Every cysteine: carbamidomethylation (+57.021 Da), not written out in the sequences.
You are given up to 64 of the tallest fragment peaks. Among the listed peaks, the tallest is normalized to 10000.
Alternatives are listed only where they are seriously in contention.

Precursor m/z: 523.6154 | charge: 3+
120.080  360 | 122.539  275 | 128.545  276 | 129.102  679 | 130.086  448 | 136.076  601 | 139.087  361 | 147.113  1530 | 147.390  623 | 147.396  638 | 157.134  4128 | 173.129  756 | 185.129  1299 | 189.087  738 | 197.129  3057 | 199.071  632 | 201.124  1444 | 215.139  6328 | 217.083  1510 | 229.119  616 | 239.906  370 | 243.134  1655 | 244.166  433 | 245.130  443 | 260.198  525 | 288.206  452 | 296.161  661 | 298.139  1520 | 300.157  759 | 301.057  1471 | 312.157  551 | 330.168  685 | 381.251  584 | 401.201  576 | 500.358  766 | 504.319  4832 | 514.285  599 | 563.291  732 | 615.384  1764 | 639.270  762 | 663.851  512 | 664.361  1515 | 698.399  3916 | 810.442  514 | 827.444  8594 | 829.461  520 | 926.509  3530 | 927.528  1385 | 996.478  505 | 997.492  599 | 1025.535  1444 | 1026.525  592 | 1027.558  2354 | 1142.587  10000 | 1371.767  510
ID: ELAIDTVEGHPFLK 0.99
Mods: none; Monoisotopic mass: 1567.8246 Da; Error: -0.2 ppm; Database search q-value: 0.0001; Residues whose order the peaks leave open: E1-L2, A3-I4, G9-H10, P11-F12
Fragment ions: y1+ +K 147.113; y2+ +L 260.198; y4+ +PF 504.319; y6+ +GH 698.399; y7+ +E 827.444; y8+ +V 926.509; y9+ +T 1027.558; y9++ 514.285; y10+ +D 1142.587; y12++ +AI 663.851; b2+ +EL 243.134; y1-H2O+ 129.102; y1-NH3+ 130.086; b3-H2O+ 296.161; a2+ 215.139; int. LA-CO 157.134; int. TV-CO 173.129; int. LA 185.129; int. DT-CO 189.087; int. DT-H2O 199.071; int. TV 201.124; int. DT 217.083; int. ID 229.119; int. PF 245.130; int. AID 300.157; int. IDT-H2O 312.157; int. IDT 330.168; int. AIDT 401.201; F immonium 120.080

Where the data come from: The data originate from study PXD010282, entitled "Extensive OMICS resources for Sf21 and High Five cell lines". The study covers Spodoptera frugiperda and Trichoplusia ni. The sample: strain: High Five; material: cells; extract: tryptic peptides, high pH reversed-phase prefractionated; method: MaxQuant Andromeda peak list, HCD FTMS. Enzymatic digestion was performed using trypsin. Fragment m/z values are singly charged equivalents where a charge could be assigned, and as recorded otherwise.